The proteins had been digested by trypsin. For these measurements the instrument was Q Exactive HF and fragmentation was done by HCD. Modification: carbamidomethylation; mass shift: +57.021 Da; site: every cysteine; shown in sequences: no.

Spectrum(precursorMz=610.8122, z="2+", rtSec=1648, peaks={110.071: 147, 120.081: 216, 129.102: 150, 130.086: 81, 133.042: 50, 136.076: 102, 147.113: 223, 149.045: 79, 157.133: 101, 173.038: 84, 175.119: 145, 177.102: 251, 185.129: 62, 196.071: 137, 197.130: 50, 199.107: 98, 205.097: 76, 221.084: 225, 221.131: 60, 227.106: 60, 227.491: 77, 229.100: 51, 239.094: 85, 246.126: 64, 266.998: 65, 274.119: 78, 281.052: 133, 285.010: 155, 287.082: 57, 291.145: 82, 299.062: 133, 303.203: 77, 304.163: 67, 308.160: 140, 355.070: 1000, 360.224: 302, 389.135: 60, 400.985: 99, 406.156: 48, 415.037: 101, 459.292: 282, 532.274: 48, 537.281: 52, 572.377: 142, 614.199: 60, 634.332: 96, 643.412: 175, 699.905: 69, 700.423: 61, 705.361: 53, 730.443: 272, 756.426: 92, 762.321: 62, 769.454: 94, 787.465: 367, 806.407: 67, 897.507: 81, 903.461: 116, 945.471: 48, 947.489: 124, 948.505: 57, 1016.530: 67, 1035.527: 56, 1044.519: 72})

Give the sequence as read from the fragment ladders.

Taking the precursor at m/z 610.8122 with its charge of 2+, we get a neutral mass of 1219.610 Da.

Starting from water plus a proton (19.018), the y series reads from the C-terminus:
y1 147.113: +128.095 = K
y? 303.203: +156.090 = a gap that fits R, or G + V (order open)
y? 360.224: +57.021 = G
y? 459.292: +99.068 = V
y? 572.377: +113.085 = L/I
y? 643.412: +71.035 = A
y? 730.443: +87.031 = S
y? 787.465: +57.022 = G
y? 947.489: +160.024 = C(+57.02)
y? 1016.530: +69.041 = S(-18.01)
The whole peptide (MH+) lies 204.09 above the last y ion, matching a gap that fits F + G (order open)

The b-ion series, read from the N-terminus, with a start of 1.007 (one proton):
b2 205.097: +204.090 = a gap that fits F + G (order open)
b3 274.119: +69.022 = S(-18.01)
b? 762.321: +488.202 = unidentified residues

Putting the steps together: [204.090 Da]S(-18.01)CGSALVG[156.090 Da]K. This is not a full sequence. Read L as L or I.

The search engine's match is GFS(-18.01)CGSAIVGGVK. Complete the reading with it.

GF weighs 204.090, for the gap of 204.090.
GV weighs 156.090, for the gap of 156.090.
Calculated mass 1219.602 Da; observed 1219.610 Da.

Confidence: highly likely, 90%
Assignments: 147.113 y1, 303.203 y3, 360.224 y4, 459.292 y5, 572.377 y6, 643.412 y7, 730.443 y8, 787.465 y9, 947.489 y10, 1016.530 y11, 205.097 b2, 274.119 b3, 762.321 b8, 129.102 y1-H2O, 130.086 y1-NH3, 769.454 y9-H2O, 177.102 a2, 246.126 a3, 287.082 internal S(-18.01)CG, 120.081 imm(F), 133.042 imm(C(cam))